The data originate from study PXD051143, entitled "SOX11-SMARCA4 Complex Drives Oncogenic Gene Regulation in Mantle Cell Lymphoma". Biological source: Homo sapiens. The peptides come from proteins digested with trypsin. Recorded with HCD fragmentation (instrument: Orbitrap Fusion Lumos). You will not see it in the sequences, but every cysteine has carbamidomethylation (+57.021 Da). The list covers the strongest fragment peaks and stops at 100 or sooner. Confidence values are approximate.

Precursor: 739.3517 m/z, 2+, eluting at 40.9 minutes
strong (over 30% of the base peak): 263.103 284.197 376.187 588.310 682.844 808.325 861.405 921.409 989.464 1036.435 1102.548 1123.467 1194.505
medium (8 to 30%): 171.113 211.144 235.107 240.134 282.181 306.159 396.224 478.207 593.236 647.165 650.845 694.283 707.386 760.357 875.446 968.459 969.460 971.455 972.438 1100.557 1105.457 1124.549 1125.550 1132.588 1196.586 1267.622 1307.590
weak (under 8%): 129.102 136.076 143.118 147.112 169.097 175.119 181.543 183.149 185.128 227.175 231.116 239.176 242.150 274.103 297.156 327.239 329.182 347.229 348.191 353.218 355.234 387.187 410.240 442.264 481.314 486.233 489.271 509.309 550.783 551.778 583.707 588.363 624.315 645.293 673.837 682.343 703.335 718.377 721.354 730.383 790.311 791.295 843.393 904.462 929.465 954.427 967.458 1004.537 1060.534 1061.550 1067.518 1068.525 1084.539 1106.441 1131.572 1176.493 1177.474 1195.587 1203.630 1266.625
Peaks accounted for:
a2: 143.118
b2: 171.113
y1: 175.119
internal ASD: 274.103
b3: 284.197
y2: 306.159
a4: 327.239
internal LNT: 329.182
b4: 355.234
internal LASD: 387.187
b5: 442.264
y4: 478.207
y5: 593.236
y12-H2O++: 645.293
y6: 694.283
y7-H2O: 790.311
y7-NH3: 791.295
y7: 808.325
y8: 921.409
y9: 1036.435
y10-H2O: 1105.457
y10-NH3: 1106.441
y10: 1123.467
y11-H2O: 1176.493
y11-NH3: 1177.474
y11: 1194.505
y12: 1307.590
Candidate: GLLASDLNTDGDMR
Conf.: very strong, 99%
Other candidates: nothing close
Modified residues: none
Chemical formula: C59H100N18O24S
Calculated monoisotopic mass: 1476.6879 Da
Precursor mass error: +0.7 ppm
From protein: Transcriptional repressor p66-alpha (GATAD2A, Q86YP4)
Observed mass: 1476.689 Da
Apparently also in the isolation window: DFIIQTGDPTGTGR, charge 2, m/z 739.37; its peaks: b2 263.103, b3 376.187, b4 489.271, y6 588.310, y7 703.335, b6 718.377, y8 760.357, y9 861.405, y10 989.464, y11 1102.548